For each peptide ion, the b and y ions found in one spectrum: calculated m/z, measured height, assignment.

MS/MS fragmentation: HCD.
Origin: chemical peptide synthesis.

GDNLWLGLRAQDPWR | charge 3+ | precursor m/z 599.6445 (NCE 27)
m/z 173.056 intensidad 40 = b(2); m/z 175.119 intensidad 30 = y(1); m/z 287.099 intensidad 160 = b(3);
m/z 400.183 intensidad 80 = b(4); m/z 458.251 intensidad 330 = y(3); m/z 464.741 intensidad 40 = y(7)++;
m/z 521.283 intensidad 50 = y(8)++; m/z 549.794 intensidad 470 = y(9)++; m/z 586.262 intensidad 50 = b(5);
m/z 606.336 intensidad 680 = y(10)++; m/z 699.375 intensidad 1000 = y(11)++; m/z 755.917 intensidad 160 = y(12)++;
m/z 772.374 intensidad 20 = y(6); m/z 812.939 intensidad 100 = y(13)++

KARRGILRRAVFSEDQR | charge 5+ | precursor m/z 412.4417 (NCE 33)
m/z 175.119 intensidad 500 = y(1); m/z 200.139 intensidad 30 = b(2); m/z 209.606 intensidad 10 = y(3)++;
m/z 256.674 intensidad 20 = b(4)++; m/z 303.178 intensidad 1000 = y(2); m/z 317.882 intensidad 20 = b(8)+++;
m/z 341.727 intensidad 40 = b(6)++; m/z 418.204 intensidad 250 = y(3); m/z 426.618 intensidad 60 = b(11)+++;
m/z 475.641 intensidad 90 = b(12)+++; m/z 476.320 intensidad 30 = b(8)++; m/z 504.651 intensidad 50 = b(13)+++;
m/z 516.286 intensidad 20 = y(13)+++; m/z 547.247 intensidad 80 = y(4); m/z 547.666 intensidad 80 = b(14)+++;
m/z 554.281 intensidad 40 = y(9)++; m/z 586.008 intensidad 40 = b(15)+++; m/z 634.279 intensidad 60 = y(5)

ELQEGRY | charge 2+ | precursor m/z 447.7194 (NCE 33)
m/z 182.081 intensidad 130 = y(1); m/z 243.134 intensidad 60 = b(2); m/z 326.656 intensidad 30 = y(5)++;
m/z 338.182 intensidad 60 = y(2); m/z 371.193 intensidad 20 = b(3); m/z 383.198 intensidad 10 = y(6)++;
m/z 395.204 intensidad 910 = y(3); m/z 524.246 intensidad 1000 = y(4); m/z 652.305 intensidad 920 = y(5);
m/z 765.389 intensidad 50 = y(6)

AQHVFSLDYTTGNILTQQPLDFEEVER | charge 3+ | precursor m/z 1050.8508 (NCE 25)
m/z 175.119 intensidad 40 = y(1); m/z 304.162 intensidad 50 = y(2); m/z 337.162 intensidad 30 = b(3);
m/z 403.230 intensidad 40 = y(3); m/z 436.230 intensidad 70 = b(4); m/z 532.273 intensidad 50 = y(4);
m/z 567.277 intensidad 180 = y(9)++; m/z 583.299 intensidad 60 = b(5); m/z 631.307 intensidad 40 = y(10)++;
m/z 660.815 intensidad 20 = b(12)++; m/z 661.315 intensidad 60 = y(5); m/z 670.331 intensidad 30 = b(6);
m/z 695.336 intensidad 40 = y(11)++; m/z 717.836 intensidad 150 = b(13)++; m/z 745.860 intensidad 40 = y(12)++;
m/z 774.378 intensidad 270 = b(14)++; m/z 783.415 intensidad 50 = b(7); m/z 802.402 intensidad 60 = y(13)++;
m/z 808.384 intensidad 120 = y(6); m/z 830.920 intensidad 70 = b(15)++; m/z 858.944 intensidad 20 = y(14)++;
m/z 881.444 intensidad 70 = b(16)++; m/z 898.442 intensidad 70 = b(8); m/z 923.411 intensidad 90 = y(7);
m/z 944.476 intensidad 20 = y(16)++; m/z 945.473 intensidad 60 = b(17)++; m/z 1009.503 intensidad 190 = b(18)++;
m/z 1036.495 intensidad 50 = y(8); m/z 1045.524 intensidad 70 = y(18)++; m/z 1061.505 intensidad 70 = b(9);
m/z 1133.547 intensidad 1000 = y(9); m/z 1162.553 intensidad 50 = b(10); m/z 1261.606 intensidad 190 = y(10);
m/z 1263.600 intensidad 30 = b(11); m/z 1389.664 intensidad 120 = y(11); m/z 1434.665 intensidad 60 = b(13);
m/z 1490.712 intensidad 210 = y(12); m/z 1547.749 intensidad 90 = b(14); m/z 1603.796 intensidad 120 = y(13);
m/z 1660.833 intensidad 90 = b(15); m/z 1761.881 intensidad 20 = b(16); m/z 1889.939 intensidad 10 = b(17)

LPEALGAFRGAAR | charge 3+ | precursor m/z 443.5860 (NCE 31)
m/z 175.119 intensidad 50 = y(1); m/z 211.144 intensidad 30 = b(2); m/z 374.215 intensidad 30 = y(4);
m/z 403.225 intensidad 170 = y(8)++; m/z 411.224 intensidad 20 = b(4); m/z 459.767 intensidad 160 = y(9)++;
m/z 495.286 intensidad 820 = y(10)++; m/z 559.807 intensidad 1000 = y(11)++; m/z 608.333 intensidad 660 = y(12)++

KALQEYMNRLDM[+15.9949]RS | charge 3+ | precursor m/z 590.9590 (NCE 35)
m/z 106.050 intensidad 53 = y(1); m/z 200.139 intensidad 290 = b(2); m/z 262.151 intensidad 53 = y(2);
m/z 313.223 intensidad 211 = b(3); m/z 409.186 intensidad 816 = y(3); m/z 441.282 intensidad 26 = b(4);
m/z 454.224 intensidad 26 = y(7)++; m/z 519.745 intensidad 79 = y(8)++; m/z 524.213 intensidad 53 = y(4);
m/z 567.790 intensidad 26 = b(9)++; m/z 601.276 intensidad 290 = y(9)++; m/z 637.297 intensidad 79 = y(5);
m/z 665.798 intensidad 421 = y(10)++; m/z 681.845 intensidad 369 = b(11)++; m/z 729.827 intensidad 526 = y(11)++;
m/z 733.388 intensidad 79 = b(6); m/z 755.363 intensidad 316 = b(12)++; m/z 786.369 intensidad 1000 = y(12)++;
m/z 821.887 intensidad 1000 = y(13)++; m/z 978.471 intensidad 26 = b(8)

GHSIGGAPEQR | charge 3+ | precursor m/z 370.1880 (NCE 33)
m/z 175.119 intensidad 360 = y(1); m/z 195.088 intensidad 350 = b(2); m/z 265.140 intensidad 980 = y(4)++;
m/z 282.120 intensidad 270 = b(3); m/z 303.178 intensidad 830 = y(2); m/z 395.204 intensidad 20 = b(4);
m/z 432.220 intensidad 920 = y(3); m/z 452.225 intensidad 20 = b(5); m/z 509.247 intensidad 280 = b(6);
m/z 529.273 intensidad 1000 = y(4); m/z 580.284 intensidad 90 = b(7); m/z 600.310 intensidad 10 = y(5)

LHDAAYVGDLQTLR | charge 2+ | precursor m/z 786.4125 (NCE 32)
m/z 175.119 intensidad 110 = y(1); m/z 251.150 intensidad 1000 = b(2); m/z 288.203 intensidad 30 = y(2);
m/z 366.177 intensidad 450 = b(3); m/z 389.251 intensidad 40 = y(3); m/z 437.214 intensidad 190 = b(4);
m/z 508.251 intensidad 250 = b(5); m/z 517.309 intensidad 30 = y(4); m/z 630.393 intensidad 410 = y(5);
m/z 671.315 intensidad 140 = b(6); m/z 729.870 intensidad 270 = y(13)++; m/z 745.420 intensidad 60 = y(6);
m/z 770.383 intensidad 70 = b(7); m/z 802.442 intensidad 440 = y(7); m/z 901.510 intensidad 340 = y(8);
m/z 942.432 intensidad 20 = b(9); m/z 1064.573 intensidad 460 = y(9); m/z 1135.611 intensidad 320 = y(10);
m/z 1206.648 intensidad 380 = y(11); m/z 1321.675 intensidad 750 = y(12)